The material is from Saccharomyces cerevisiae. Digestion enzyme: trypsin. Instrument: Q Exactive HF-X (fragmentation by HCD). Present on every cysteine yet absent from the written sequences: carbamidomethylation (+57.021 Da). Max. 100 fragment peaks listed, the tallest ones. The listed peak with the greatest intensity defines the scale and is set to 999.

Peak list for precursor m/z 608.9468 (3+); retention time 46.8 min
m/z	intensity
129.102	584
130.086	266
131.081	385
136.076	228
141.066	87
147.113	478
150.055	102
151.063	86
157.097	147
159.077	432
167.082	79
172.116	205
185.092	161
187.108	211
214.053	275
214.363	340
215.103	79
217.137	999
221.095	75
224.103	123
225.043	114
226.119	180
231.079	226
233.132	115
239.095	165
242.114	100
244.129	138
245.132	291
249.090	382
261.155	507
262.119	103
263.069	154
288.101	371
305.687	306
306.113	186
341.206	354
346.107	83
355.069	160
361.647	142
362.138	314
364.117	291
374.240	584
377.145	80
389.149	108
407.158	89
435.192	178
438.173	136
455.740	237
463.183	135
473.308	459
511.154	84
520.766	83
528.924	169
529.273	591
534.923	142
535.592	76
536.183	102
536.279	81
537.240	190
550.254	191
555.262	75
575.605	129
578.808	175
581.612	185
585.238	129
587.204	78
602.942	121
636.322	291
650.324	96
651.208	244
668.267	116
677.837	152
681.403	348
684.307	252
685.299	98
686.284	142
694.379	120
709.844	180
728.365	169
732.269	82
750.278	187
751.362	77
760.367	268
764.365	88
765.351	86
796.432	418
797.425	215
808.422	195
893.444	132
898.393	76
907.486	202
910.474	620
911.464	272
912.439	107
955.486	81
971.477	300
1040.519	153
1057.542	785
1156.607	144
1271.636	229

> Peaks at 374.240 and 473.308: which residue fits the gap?
Gap 99.068: valine (V), residue mass 99.068.

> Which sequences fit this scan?
GTM(+15.99)TM(+15.99)DVFNDAHVLNK (99%)

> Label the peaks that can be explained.
1057.542	y9
910.474	y8
529.273	y9^2+
129.102	y1-H2O
374.240	y3
261.155	y2
147.113	y1
473.308	y4
159.077	b2
796.432	y7
131.081	y2^2+
249.090	TM(+15.99) internal
288.101	b3-H2O
341.206	y6^2+
681.403	y6
362.138	M(+15.99)DV internal
305.687	y5^2+
364.117	TM(+15.99)D internal
636.322	y11^2+
760.367	y13^2+
130.086	y1-NH3
651.208	b6-H2O
455.740	y8^2+
1271.636	y11
231.079	TM(+15.99)-H2O internal
187.108	DV-CO internal
750.278	b7-H2O
306.113	b3
709.844	y12^2+
578.808	y10^2+
728.365	y13-CH4SO^2+
263.069	M(+15.99)D internal
1040.519	y9-NH3
677.837	y12-CH4SO^2+
1156.607	y10
244.129	y2-NH3
438.173	NDAH internal
463.183	TM(+15.99)DV internal
893.444	y8-NH3
602.942	precursor-H2O^3+
389.149	b4-H2O
262.119	FN internal
536.183	b5-H2O
242.114	b3-CH4SO
407.158	b4
141.066	b2-H2O
511.154	M(+15.99)TM(+15.99)D internal
520.766	y9-NH3^2+
346.107	TM(+15.99)D-H2O internal
377.145	FND internal
215.103	DV internal
751.362	y13-H2O^2+
221.095	TM(+15.99)-CO internal

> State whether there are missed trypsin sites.
There are none.

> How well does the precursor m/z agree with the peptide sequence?
From the calculated m/z, 608.9467, an error of +0.2 ppm follows.